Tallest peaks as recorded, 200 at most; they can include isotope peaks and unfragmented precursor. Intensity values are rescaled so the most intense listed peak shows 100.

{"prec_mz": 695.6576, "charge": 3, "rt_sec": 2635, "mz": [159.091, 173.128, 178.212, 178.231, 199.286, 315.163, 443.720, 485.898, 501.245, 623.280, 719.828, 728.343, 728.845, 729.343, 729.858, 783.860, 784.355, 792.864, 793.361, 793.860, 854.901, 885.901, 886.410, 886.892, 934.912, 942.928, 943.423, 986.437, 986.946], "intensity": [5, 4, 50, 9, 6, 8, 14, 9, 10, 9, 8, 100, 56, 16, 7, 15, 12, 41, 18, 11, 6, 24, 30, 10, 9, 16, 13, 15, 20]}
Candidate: LSNWEPK[GG]DDAMSEHRR
Est. probability: 90%
Modifications: a diglycine remnant of ubiquitin on K7
Formula: C86H133N29O30S
Share of listed intensity explained: 79%
Cleavages seen: 6 of 15
Protein: Baculoviral IAP repeat-containing protein 2 (BIRC2, Q13490)
Protein positions: 227-242
Peak annotations: 728.343 y11 2+; 728.845 y11 2+ isotope; 792.864 y12 2+; 886.410 y13 2+ isotope; 885.901 y13 2+; 986.946 y15 2+ isotope; 793.361 y12 2+ isotope; 942.928 y14 2+; 729.343 y11 2+ 2nd isotope; 783.860 y12-H2O 2+; 986.437 y15 2+; 443.720 y7 2+; 943.423 y14 2+ isotope; 784.355 y12-H2O 2+ isotope; 793.860 y12 2+ 2nd isotope; 501.245 b4; 719.828 y11-NH3 2+; 315.163 b3; 159.091 W immonium; 173.128 a2

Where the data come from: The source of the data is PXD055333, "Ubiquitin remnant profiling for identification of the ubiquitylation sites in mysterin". Biological source: Homo sapiens. Recorded for this sample: strain: HEK293T; material: cells; genotype: mysterin RING finger and RZ finger mutant (H4014N/H4509A) overexpression; extract: K-ε-GG ubiquitin remnant peptide enrichment. Protein digestion was performed with trypsin. Acquisition: HCD on Orbitrap Fusion Lumos.